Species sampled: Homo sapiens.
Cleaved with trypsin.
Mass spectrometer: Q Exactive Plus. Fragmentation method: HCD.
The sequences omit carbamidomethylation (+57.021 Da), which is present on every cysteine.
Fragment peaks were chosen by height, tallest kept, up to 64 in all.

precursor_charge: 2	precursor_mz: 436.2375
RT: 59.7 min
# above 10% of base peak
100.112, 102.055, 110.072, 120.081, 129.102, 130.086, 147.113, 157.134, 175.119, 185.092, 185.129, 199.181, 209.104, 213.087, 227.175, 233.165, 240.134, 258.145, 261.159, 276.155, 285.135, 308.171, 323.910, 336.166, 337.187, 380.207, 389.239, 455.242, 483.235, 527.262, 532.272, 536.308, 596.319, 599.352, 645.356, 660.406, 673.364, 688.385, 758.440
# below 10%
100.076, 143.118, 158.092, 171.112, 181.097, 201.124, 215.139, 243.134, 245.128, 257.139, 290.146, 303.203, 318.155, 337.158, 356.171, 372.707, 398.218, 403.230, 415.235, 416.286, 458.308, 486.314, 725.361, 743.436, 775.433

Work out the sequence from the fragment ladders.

Given a precursor m/z of 436.2375 and a charge of 2+, the neutral mass equals 870.460 Da.

For the y series, read from the C-terminus and start from water plus a proton (19.018):
y1 147.113: +128.095 = K
y2 276.155: +129.042 = E
y3 389.239: +113.084 = L/I
y4 536.308: +147.069 = F
y5 673.364: +137.056 = H
Taking the last y ion from MH+ leaves 198.10 = maybe P + T; order not shown

b series | from N-terminus | start H+ (1.007):
b? 336.166: +335.159 = a gap of unknown composition
b? 483.235: +147.069 = F
b? 596.319: +113.084 = L/I
b? 725.361: +129.042 = E
MH+ less water exceeds the last b ion by 128.10, corresponding to K

The steps fix <198.10>HFLEK, where a mass stands for residues that they leave open. Mass does not tell L from I, so L stands for either.

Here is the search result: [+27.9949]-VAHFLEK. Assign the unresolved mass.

[+27.9949]-VA weighs 198.100, for the gap of 198.10.
Whole peptide: calculated 870.460 Da, measured 870.460.

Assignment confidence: very likely, 85%
Peaks accounted for:
100.076	a1
102.055	immonium E
110.072	immonium H
120.081	immonium F
129.102	y1-H2O
130.086	y1-NH3
147.113	y1
171.112	a2
181.097	b2-H2O
209.104	int AH
215.139	int LE-CO
233.165	int FL-CO
243.134	int LE
257.139	int HF-CO
258.145	y2-H2O
261.159	int FL
276.155	y2
285.135	int HF
308.171	a3
318.155	b3-H2O
336.166	b3
337.187	y5++
356.171	int AHF
372.707	y6++
389.239	y3
398.218	int HFL
455.242	a4
483.235	b4
527.262	int HFLE
536.308	y4
596.319	b5
673.364	y5
725.361	b6